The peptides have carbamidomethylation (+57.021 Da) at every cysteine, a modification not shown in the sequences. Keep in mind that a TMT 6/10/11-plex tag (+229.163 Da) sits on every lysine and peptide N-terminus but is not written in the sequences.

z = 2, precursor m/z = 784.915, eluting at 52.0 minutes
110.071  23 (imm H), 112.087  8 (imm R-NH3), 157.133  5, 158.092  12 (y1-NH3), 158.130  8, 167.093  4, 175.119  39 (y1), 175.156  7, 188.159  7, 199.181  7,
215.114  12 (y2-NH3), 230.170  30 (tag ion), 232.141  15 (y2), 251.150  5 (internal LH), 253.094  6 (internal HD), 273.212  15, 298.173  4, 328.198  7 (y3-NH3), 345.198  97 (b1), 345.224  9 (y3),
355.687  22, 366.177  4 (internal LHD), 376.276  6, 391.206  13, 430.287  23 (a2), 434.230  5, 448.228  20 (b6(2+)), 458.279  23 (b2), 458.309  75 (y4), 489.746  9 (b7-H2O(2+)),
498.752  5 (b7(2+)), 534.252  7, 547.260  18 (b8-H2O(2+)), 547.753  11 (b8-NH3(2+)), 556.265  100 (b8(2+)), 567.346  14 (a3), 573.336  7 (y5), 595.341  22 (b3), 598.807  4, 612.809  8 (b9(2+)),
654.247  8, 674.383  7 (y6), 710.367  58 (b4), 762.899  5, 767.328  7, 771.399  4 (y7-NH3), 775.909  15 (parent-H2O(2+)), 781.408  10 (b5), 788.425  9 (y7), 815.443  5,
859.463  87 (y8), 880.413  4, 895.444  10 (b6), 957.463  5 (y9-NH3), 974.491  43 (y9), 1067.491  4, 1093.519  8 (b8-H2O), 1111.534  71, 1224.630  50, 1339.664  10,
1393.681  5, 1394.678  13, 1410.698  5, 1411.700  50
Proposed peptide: DLHDANTDLIGR
ID confidence: 0.99
Modifications: only the fixed ones
Formula: C63[13C]4H110N19[15N]O23
Monoisotopic mass: 1567.8157 Da
Share of listed intensity explained: 71%
Protein: Monocarboxylate transporter 1 (SLC16A1, P53985)
Position in protein: 225-236
Species: Homo sapiens
Order not fixed by the main ion series: none

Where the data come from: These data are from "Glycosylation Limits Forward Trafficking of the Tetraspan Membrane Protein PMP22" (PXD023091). Sample origin: Homo sapiens. The protease used was trypsin. Ions fragmented via HCD.